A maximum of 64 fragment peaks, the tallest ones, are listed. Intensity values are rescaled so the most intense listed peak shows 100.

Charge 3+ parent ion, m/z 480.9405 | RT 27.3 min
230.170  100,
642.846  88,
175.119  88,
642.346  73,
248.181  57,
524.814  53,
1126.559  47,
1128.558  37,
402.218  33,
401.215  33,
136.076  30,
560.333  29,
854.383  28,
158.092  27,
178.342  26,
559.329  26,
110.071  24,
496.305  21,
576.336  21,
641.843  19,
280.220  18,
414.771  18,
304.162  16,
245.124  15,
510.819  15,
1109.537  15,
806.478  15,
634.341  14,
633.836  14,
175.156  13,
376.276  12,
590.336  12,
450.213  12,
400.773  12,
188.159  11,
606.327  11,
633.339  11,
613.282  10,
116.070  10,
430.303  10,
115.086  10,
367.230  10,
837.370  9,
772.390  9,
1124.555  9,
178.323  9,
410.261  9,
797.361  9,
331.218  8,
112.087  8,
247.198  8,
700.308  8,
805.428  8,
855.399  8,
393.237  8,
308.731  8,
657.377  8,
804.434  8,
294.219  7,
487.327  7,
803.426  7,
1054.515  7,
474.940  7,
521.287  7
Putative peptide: [TMT6plex]-K[TMT6plex]GPSYGMSR
Chance of being right: 0.99
PTMs: a TMT 6/10/11-plex tag on the N-terminus and a TMT 6/10/11-plex tag on K1 | Formula: C57[13C]8H107N15[15N]2O17S | Error: +2.5 ppm | Intensity explained: 34% | Cleavages seen: 8 of 8 | Source protein: Transgelin (TAGLN, Q01995) | Residues: 4-12 | Protein's organism: Homo sapiens | Observed mass: 1439.800 Da
Peak annotations:
230.170  100 whole tag,
642.846  88 unassigned,
175.119  88 y1,
642.346  73 unassigned,
248.181  57 unassigned,
524.814  53 b6^2,
1126.559  47 unassigned,
1128.558  37 unassigned,
402.218  33 unassigned,
401.215  33 unassigned,
136.076  30 imm Y,
560.333  29 unassigned,
854.383  28 y8,
158.092  27 y1-17,
178.342  26 unassigned,
559.329  26 unassigned,
110.071  24 unassigned,
496.305  21 b5^2,
576.336  21 unassigned,
641.843  19 unassigned,
280.220  18 unassigned,
414.771  18 b4^2,
304.162  16 unassigned,
245.124  15 y2-17,
510.819  15 unassigned,
1109.537  15 unassigned,
806.478  15 unassigned,
634.341  14 unassigned,
633.836  14 unassigned,
175.156  13 unassigned,
376.276  12 unassigned,
590.336  12 b7^2,
450.213  12 y4,
400.773  12 unassigned,
188.159  11 unassigned,
606.327  11 unassigned,
633.339  11 unassigned,
613.282  10 y5,
116.070  10 unassigned,
430.303  10 unassigned,
115.086  10 unassigned,
367.230  10 unassigned,
837.370  9 unassigned,
772.390  9 unassigned,
1124.555  9 unassigned,
178.323  9 unassigned,
410.261  9 unassigned,
797.361  9 y7,
331.218  8 unassigned,
112.087  8 imm R-17,
247.198  8 unassigned,
700.308  8 y6,
805.428  8 unassigned,
855.399  8 unassigned,
393.237  8 unassigned,
308.731  8 unassigned,
657.377  8 unassigned,
804.434  8 unassigned,
294.219  7 b1^2,
487.327  7 unassigned,
803.426  7 unassigned,
1054.515  7 unassigned,
474.940  7 precursor-18^3,
521.287  7 unassigned

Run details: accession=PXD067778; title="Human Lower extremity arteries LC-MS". The biological source of the sample is Homo sapiens. Conditions of this sample: material: lower extremity artery. Digestion of the proteins employed trypsin. Instrument: TripleTOF 5600; fragmentation: HCD.